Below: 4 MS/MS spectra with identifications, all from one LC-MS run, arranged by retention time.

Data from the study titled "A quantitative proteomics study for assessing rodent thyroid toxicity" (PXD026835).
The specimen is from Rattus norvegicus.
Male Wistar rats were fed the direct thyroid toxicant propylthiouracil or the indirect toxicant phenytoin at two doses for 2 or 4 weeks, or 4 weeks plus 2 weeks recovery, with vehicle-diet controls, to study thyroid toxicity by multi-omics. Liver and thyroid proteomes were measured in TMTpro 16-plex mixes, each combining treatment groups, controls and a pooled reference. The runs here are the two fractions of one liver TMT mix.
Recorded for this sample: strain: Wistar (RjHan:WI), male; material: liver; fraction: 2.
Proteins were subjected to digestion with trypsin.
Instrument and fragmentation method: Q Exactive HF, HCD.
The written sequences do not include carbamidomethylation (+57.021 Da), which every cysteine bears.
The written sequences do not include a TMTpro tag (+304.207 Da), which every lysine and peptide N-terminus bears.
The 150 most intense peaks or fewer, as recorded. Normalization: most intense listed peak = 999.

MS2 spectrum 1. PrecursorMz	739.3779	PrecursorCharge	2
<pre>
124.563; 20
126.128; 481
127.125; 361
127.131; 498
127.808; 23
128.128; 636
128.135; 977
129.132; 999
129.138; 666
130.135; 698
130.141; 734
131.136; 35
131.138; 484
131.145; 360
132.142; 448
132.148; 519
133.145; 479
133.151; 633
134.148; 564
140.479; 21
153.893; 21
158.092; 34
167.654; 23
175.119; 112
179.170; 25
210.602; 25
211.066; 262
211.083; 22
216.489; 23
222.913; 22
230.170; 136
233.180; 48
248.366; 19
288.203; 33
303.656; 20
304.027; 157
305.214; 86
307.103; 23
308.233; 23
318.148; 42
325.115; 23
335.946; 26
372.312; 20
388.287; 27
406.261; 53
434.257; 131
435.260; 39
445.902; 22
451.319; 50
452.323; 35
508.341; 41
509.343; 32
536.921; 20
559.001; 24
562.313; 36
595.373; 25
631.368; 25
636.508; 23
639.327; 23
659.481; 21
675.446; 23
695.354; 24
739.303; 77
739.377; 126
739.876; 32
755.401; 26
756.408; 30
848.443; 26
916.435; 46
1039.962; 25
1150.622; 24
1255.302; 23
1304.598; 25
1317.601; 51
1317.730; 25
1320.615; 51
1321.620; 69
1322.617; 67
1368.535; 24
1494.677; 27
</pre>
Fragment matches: 126.128 [reporter ion]; 127.125 [reporter ion]; 127.131 [reporter ion]; 128.128 [reporter ion]; 128.135 [reporter ion]; 129.132 [reporter ion]; 129.138 [reporter ion]; 130.135 [reporter ion]; 130.141 [reporter ion]; 131.136 [reporter ion]; 131.138 [reporter ion]; 131.145 [reporter ion]; 132.142 [reporter ion]; 132.148 [reporter ion]; 133.145 [reporter ion]; 133.151 [reporter ion]; 134.148 [reporter ion]; 305.214 [whole tag]; 406.261 [a1]; 434.257 [b1]; 435.260 [b1 isotope]; 451.319 [y1]; 508.341 [y2]; 509.343 [y2 isotope]; 562.313 [b2]; 595.373 [y3]; 755.401 [y4]; 756.408 [y4 isotope]
Best match: EQCCSGK isolated at M+1 (confidence 0.99)

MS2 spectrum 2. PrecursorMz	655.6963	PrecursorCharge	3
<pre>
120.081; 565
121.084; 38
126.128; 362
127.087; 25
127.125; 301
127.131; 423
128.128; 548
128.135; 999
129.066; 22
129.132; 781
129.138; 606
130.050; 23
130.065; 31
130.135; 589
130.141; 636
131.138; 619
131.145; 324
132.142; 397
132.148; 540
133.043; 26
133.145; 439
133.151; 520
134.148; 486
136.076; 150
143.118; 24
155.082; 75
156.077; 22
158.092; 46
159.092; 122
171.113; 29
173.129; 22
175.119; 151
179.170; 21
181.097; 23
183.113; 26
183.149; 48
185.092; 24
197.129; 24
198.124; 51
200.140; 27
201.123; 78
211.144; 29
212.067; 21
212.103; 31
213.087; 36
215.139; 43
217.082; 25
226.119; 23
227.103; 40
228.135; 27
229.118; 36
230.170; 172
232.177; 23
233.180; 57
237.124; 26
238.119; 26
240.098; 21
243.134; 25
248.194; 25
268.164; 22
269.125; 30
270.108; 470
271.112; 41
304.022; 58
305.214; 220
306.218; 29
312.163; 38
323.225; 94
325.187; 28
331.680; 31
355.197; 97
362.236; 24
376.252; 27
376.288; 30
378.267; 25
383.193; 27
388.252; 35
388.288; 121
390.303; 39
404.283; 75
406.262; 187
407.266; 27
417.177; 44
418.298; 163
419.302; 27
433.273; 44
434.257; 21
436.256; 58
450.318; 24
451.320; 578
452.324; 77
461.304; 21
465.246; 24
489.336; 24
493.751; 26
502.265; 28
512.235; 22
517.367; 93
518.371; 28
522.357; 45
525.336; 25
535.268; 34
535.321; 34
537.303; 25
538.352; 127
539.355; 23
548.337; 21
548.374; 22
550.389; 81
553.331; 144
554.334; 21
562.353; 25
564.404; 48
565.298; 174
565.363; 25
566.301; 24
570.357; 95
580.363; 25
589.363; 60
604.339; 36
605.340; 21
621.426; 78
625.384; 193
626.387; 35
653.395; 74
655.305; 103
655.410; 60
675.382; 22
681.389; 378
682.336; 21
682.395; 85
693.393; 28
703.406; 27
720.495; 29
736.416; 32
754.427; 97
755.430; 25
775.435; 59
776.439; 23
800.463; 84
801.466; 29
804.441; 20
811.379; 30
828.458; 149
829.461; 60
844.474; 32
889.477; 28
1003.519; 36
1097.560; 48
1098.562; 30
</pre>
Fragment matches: 120.081 [Imm-F]; 121.084 [Imm-F isotope]; 126.128 [reporter ion]; 127.125 [reporter ion]; 127.131 [reporter ion]; 128.128 [reporter ion]; 128.135 [reporter ion]; 129.132 [reporter ion]; 129.138 [reporter ion]; 130.135 [reporter ion]; 130.141 [reporter ion]; 131.138 [reporter ion]; 131.145 [reporter ion]; 132.142 [reporter ion]; 132.148 [reporter ion]; 133.145 [reporter ion]; 133.151 [reporter ion]; 134.148 [reporter ion]; 270.108 [internal PGD]; 271.112 [internal PGD isotope]; 305.214 [whole tag]; 306.218 [whole tag isotope]; 378.267 [a1]; 383.193 [internal PGDI]; 406.262 [b1]; 407.266 [b1 isotope]; 417.177 [internal FPGD]; 434.257 [y5 2+]; 451.320 [y1]; 452.324 [y1 isotope]; 512.235 [internal PGDIE]; 525.336 [a2]; 535.321 [b2-H2O]; 538.352 [y2]; 539.355 [y2 isotope]; 553.331 [b2]; 554.334 [b2 isotope]; 625.384 [y3]; 626.387 [y3 isotope]; 653.395 [a3]; 681.389 [b3]; 682.395 [b3 isotope]; 736.416 [y4-H2O]; 754.427 [y4]; 755.430 [y4 isotope]; 800.463 [a4]; 801.466 [a4 isotope]; 828.458 [b4]; 829.461 [b4 isotope]; 1097.560 [b7]; 1098.562 [b7 isotope]
Best match: TFQFPGDIESSK isolated at M+1 (confidence 0.99)

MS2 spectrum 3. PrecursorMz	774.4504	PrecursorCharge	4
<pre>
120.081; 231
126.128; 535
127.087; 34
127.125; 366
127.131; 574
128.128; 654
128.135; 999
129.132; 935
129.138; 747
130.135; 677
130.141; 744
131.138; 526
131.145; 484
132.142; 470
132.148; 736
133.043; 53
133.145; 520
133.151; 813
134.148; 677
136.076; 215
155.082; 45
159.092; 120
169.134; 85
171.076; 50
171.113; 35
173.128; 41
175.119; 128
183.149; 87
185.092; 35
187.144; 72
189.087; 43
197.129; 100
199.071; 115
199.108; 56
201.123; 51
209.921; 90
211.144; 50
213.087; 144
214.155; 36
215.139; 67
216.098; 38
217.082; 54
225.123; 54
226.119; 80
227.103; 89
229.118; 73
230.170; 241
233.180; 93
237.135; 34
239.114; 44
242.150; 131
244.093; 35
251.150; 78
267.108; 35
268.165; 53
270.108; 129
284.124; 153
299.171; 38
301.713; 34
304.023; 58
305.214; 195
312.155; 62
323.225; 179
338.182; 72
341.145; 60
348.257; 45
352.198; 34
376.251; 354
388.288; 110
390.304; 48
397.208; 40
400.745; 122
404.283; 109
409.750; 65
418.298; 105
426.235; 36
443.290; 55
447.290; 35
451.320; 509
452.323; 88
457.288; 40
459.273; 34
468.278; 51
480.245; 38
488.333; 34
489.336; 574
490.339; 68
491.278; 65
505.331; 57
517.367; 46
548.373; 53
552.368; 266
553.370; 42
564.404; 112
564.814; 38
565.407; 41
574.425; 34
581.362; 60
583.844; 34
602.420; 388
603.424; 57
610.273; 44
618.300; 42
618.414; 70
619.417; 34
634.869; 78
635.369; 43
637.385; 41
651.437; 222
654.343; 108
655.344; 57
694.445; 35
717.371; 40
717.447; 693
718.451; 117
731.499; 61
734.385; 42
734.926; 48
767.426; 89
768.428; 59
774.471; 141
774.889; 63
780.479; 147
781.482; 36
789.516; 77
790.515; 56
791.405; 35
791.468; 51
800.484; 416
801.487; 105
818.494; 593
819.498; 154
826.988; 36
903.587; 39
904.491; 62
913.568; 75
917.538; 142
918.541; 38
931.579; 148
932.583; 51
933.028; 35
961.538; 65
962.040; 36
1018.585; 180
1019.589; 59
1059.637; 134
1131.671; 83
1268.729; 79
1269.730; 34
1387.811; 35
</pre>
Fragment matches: 126.128 [reporter ion]; 127.087 [internal GP-CO]; 127.125 [reporter ion]; 127.131 [reporter ion]; 128.128 [reporter ion]; 128.135 [reporter ion]; 129.132 [reporter ion]; 129.138 [reporter ion]; 130.135 [reporter ion]; 130.141 [reporter ion]; 131.138 [reporter ion]; 131.145 [reporter ion]; 132.142 [reporter ion]; 132.148 [reporter ion]; 133.145 [reporter ion]; 133.151 [reporter ion]; 134.148 [reporter ion]; 155.082 [internal GP]; 171.113 [internal LG]; 173.128 [internal TV-CO]; 185.092 [internal PD-CO]; 187.144 [internal TL-CO]; 189.087 [internal DT-CO]; 197.129 [internal TL-H2O]; 199.071 [internal DT-H2O]; 201.123 [internal TV]; 213.087 [internal PD]; 214.155 [internal LQ-CO]; 215.139 [internal TL]; 217.082 [internal DT]; 229.118 [internal LD]; 237.135 [internal VH]; 239.114 [internal TH]; 242.150 [internal LQ]; 251.150 [internal HL]; 267.108 [internal HE]; 268.165 [internal LGP]; 270.108 [internal GPD]; 284.124 [internal PDA]; 299.171 [internal QLG]; 305.214 [whole tag]; 338.182 [internal TVH]; 341.145 [internal GPDA]; 348.257 [a1]; 352.198 [internal HLT]; 376.251 [b1]; 397.208 [internal PDAL]; 451.320 [y1]; 452.323 [y1 isotope]; 459.273 [y5 2+]; 489.336 [b2]; 490.339 [b2 isotope]; 552.368 [y2]; 553.370 [y2 isotope]; 574.425 [a3]; 602.420 [b3]; 603.424 [b3 isotope]; 634.869 [y8 2+]; 635.369 [y8 2+ isotope]; 651.437 [y3]; 717.447 [b4]; 718.451 [b4 isotope]; 734.926 [y10 2+]; 780.479 [y4]; 781.482 [y4 isotope]; 791.468 [y11 2+]; 800.484 [b5-H2O]; 801.487 [b5-H2O isotope]; 818.494 [b5]; 819.498 [b5 isotope]; 826.988 [y12 2+]; 903.587 [a6]; 913.568 [b6-H2O]; 917.538 [y5]; 918.541 [y5 isotope]; 931.579 [b6]; 932.583 [b6 isotope]; 933.028 [y14 2+]; 961.538 [y15 2+]; 962.040 [y15 2+ isotope]; 1018.585 [y6]; 1019.589 [y6 isotope]; 1059.637 [b7]; 1131.671 [y7]; 1268.729 [y8]; 1269.730 [y8 isotope]
Best match: ALLDTLQLGPDALTVHLTHEVTK isolated at M+1 (confidence 0.99)

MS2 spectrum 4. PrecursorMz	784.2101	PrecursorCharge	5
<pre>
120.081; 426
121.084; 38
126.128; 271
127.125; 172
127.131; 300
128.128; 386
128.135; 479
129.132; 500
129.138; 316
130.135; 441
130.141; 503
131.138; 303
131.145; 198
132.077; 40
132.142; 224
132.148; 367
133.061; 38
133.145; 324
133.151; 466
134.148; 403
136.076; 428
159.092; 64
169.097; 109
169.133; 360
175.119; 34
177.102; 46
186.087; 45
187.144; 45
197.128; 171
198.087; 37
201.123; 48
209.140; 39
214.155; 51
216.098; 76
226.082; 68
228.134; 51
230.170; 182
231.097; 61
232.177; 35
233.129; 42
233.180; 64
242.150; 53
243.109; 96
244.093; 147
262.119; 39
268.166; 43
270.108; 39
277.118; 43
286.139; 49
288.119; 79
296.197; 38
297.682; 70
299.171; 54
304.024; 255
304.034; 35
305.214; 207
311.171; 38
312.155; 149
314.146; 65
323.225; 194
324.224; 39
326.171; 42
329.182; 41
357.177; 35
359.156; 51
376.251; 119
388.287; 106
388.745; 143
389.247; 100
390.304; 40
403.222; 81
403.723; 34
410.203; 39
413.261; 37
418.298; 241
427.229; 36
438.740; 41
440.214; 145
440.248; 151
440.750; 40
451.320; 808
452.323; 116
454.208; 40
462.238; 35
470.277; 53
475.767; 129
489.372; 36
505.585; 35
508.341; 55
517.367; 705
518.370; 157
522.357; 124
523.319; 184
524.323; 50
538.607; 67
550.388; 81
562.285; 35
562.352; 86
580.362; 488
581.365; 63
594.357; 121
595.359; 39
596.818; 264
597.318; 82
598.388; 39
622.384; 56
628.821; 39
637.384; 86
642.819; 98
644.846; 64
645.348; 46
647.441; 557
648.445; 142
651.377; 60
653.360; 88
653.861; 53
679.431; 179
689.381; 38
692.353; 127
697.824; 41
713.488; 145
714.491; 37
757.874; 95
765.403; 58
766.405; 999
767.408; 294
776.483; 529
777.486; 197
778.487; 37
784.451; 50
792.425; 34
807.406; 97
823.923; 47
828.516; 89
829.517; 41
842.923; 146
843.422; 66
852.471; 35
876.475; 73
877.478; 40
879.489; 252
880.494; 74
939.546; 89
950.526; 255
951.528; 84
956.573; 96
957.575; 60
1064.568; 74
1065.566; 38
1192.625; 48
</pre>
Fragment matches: 120.081 [Imm-F]; 121.084 [Imm-F isotope]; 126.128 [reporter ion]; 127.125 [reporter ion]; 127.131 [reporter ion]; 128.128 [reporter ion]; 128.135 [reporter ion]; 129.132 [reporter ion]; 129.138 [reporter ion]; 130.135 [reporter ion]; 130.141 [reporter ion]; 131.138 [reporter ion]; 131.145 [reporter ion]; 132.142 [reporter ion]; 132.148 [reporter ion]; 133.145 [reporter ion]; 133.151 [reporter ion]; 134.148 [reporter ion]; 136.076 [Imm-Y]; 169.133 [internal PV-CO]; 186.087 [internal AN]; 197.128 [internal PV]; 198.087 [internal NT-H2O]; 214.155 [internal QL-CO]; 216.098 [internal NT]; 228.134 [internal VQ]; 231.097 [internal TE]; 242.150 [internal QL]; 243.109 [internal NQ]; 244.093 [internal AGD]; 262.119 [internal FN]; 270.108 [internal ATD-H2O]; 286.139 [internal GDI]; 288.119 [internal ATD]; 299.171 [internal IAN]; 305.214 [whole tag]; 314.146 [internal ANQ]; 326.171 [internal PVE]; 357.177 [internal AGDI]; 359.156 [internal ATDA]; 376.251 [b1]; 388.745 [y4 2+]; 389.247 [y4 2+ isotope]; 427.229 [internal IANQ]; 451.320 [y1]; 452.323 [y1 isotope]; 470.277 [y5 2+]; 523.319 [b2]; 524.323 [b2 isotope]; 562.352 [y2-H2O]; 580.362 [y2]; 581.365 [y2 isotope]; 594.357 [b3]; 595.359 [b3 isotope]; 651.377 [b4]; 679.431 [y3]; 766.405 [b5]; 767.408 [b5 isotope]; 776.483 [y4]; 777.486 [y4 isotope]; 778.487 [y4 2nd isotope]; 879.489 [b6]; 880.494 [b6 isotope]; 939.546 [y5]; 950.526 [b7]; 951.528 [b7 isotope]; 1064.568 [b8]; 1065.566 [b8 isotope]; 1192.625 [b9]
Best match: AFAGDIANQLATDAVQIFGGYGFNTEYPVEK isolated at M+2 (confidence 0.90)